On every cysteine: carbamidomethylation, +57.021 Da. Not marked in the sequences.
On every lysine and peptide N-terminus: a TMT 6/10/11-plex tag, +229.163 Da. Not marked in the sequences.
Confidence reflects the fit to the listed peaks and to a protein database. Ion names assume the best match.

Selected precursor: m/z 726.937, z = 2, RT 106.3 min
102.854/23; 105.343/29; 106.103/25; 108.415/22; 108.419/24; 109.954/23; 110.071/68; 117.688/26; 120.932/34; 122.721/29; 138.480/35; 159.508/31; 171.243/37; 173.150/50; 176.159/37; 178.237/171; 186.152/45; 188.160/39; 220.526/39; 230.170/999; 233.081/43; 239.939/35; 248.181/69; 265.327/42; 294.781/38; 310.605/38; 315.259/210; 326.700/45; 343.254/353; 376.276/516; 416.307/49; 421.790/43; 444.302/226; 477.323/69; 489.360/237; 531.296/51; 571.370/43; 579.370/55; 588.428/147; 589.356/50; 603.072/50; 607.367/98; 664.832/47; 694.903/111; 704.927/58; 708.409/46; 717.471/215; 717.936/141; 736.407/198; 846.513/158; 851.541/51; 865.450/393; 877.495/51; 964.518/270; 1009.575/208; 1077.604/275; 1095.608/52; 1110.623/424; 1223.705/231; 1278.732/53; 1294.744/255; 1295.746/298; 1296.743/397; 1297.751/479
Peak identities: y1 +K 376.276; y2 +L 489.360; y3 +V 588.428; y4 +E 717.471; y5 +E 846.513; y6 +Y 1009.575; y7 +T 1110.623; b1 +L 343.254; b2 +T 444.302; b3 +Y 607.367; b4 +E 736.407; b5 +E 865.450; b6 +V 964.518; b7 +L 1077.604; b3-H2O 589.356; a1 315.259; a2 416.307; a3 579.370; a4 708.409; prec-H2O²⁺ 717.936; whole tag 230.170
Putative peptide: LTYEEVLK [confident]
Modifications: only the fixed ones; Theoretical neutral mass: 1451.8641 Da; Matched intensity: 61%; Bond coverage: 7 of 7; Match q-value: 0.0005

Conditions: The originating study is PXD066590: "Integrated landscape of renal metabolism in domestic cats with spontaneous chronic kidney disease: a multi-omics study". Sample from Felis catus. Sample conditions: material: kidney medulla. The digestion used trypsin. Spectra from Orbitrap Fusion Lumos.